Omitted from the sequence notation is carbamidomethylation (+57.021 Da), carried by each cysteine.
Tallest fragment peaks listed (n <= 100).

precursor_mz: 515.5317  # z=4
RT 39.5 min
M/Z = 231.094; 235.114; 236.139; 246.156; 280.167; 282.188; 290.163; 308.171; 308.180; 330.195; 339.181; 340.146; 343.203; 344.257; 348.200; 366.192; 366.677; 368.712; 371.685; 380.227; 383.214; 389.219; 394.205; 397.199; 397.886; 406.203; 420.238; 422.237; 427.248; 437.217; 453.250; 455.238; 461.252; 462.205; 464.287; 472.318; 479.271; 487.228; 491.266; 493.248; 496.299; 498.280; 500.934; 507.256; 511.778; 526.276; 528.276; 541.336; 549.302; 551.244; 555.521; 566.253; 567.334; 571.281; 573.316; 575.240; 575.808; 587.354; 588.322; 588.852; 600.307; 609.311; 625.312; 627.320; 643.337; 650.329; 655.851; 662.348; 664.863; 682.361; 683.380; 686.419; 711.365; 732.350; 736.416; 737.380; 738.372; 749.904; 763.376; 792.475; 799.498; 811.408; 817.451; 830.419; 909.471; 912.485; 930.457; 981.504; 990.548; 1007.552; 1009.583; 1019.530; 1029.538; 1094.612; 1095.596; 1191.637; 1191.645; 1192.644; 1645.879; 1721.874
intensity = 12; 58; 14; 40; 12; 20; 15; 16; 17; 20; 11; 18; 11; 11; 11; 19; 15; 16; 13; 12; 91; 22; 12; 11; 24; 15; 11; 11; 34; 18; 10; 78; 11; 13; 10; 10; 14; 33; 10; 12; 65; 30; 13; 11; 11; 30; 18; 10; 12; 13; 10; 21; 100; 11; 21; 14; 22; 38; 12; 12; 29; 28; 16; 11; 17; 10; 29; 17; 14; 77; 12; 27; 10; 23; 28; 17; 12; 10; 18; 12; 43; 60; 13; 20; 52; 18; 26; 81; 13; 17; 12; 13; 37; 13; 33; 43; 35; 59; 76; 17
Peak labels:
246.16,y2
383.21,y3
496.30,y4
567.33,y5
682.36,y6
811.41,y7
406.20,y7++
981.50,y9
491.27,y9++
1094.61,y10
1191.65,y11
397.89,y11+++
664.86,y12++
749.90,y14++
1645.88,y15
549.30,y15+++
909.47,y17++
343.20,b3
366.19,y3-NH3
479.27,y4-NH3
397.20,y7-H2O++
655.85,y12-H2O++
600.31,b6-H2O
738.37,b14-NH3++
308.17,int GLH
348.20,int LHP
389.22,int AFGL
437.22,int DALH
455.24,int FGLH
Top candidate: LQTAFGLHPLAVEDALHAR
Probability correct: 99%
Modified residues: none
Monoisotopic mass: 2058.1011 Da
Intensity explained: 44%
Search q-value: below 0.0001
From protein: Magnesium and cobalt transport protein CorA (CCNA_03285, A0A0H3CBZ0)
Taxon: Caulobacter vibrioides
Neutral mass: 2058.098 Da

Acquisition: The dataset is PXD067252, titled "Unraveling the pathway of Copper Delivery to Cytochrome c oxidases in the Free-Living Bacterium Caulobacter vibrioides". The sample under study is from Caulobacter vibrioides NA1000. Conditions of this sample: strain: NA1000; material: whole cells. Enzyme used for proteolysis: trypsin. Spectra from timsTOF Pro.